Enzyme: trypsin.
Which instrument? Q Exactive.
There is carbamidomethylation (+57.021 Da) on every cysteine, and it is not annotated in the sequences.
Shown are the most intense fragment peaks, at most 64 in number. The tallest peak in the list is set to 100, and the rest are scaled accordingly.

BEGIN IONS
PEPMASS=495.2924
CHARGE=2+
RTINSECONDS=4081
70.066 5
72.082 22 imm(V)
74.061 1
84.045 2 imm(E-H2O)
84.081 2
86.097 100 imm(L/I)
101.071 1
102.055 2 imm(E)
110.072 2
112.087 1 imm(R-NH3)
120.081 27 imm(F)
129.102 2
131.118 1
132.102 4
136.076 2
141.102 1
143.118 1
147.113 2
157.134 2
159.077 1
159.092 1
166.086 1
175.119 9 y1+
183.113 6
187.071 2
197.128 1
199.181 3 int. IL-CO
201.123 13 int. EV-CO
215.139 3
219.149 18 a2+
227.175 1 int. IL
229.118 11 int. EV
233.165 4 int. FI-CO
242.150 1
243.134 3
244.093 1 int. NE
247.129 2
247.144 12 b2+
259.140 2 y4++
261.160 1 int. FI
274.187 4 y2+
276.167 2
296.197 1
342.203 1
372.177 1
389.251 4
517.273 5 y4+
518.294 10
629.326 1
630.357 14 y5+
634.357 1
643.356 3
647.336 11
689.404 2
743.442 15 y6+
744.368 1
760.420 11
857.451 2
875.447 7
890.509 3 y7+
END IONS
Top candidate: VFILNEVR [very strong]
Monoisotopic mass: 988.5706 Da
Mass error: -0.3 ppm
Neutral mass: 988.570 Da